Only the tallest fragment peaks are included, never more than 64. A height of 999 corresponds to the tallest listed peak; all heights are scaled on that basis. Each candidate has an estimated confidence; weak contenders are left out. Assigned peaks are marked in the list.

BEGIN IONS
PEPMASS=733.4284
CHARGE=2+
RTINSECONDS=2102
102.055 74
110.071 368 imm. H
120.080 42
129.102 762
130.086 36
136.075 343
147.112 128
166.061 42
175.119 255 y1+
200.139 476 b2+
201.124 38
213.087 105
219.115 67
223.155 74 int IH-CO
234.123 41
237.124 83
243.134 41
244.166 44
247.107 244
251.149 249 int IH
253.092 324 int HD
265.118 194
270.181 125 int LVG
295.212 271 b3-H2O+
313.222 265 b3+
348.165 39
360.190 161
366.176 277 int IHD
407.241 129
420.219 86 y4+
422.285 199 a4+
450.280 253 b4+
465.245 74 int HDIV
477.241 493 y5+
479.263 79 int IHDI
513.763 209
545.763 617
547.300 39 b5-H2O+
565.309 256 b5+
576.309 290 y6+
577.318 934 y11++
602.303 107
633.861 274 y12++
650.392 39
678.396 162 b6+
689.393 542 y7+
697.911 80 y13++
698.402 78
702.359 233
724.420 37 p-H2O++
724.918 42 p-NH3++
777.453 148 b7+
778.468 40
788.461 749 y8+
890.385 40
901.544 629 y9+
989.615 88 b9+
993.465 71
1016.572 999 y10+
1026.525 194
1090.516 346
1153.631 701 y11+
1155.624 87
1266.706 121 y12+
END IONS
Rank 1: AKIHDIVLVGGSTR (prob. 99%)
PTMs: none | Elemental formula: C64H112N20O19 | Mass error: +0.7 ppm | Intensity explained: 68% | Bonds covered: 11 of 13 | Protein match: Heat shock 70 kDa protein 1-like (HSPA1L, P34931) | Location: 331-344 | Organism: Homo sapiens | Precursor neutral mass: 1464.842 Da | Stretches of unproven order: G11-T13

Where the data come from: The sample was taken from Homo sapiens. The sample: material: ejaculated spermatozoa. The proteins had been digested by trypsin. The data were collected using HCD fragmentation.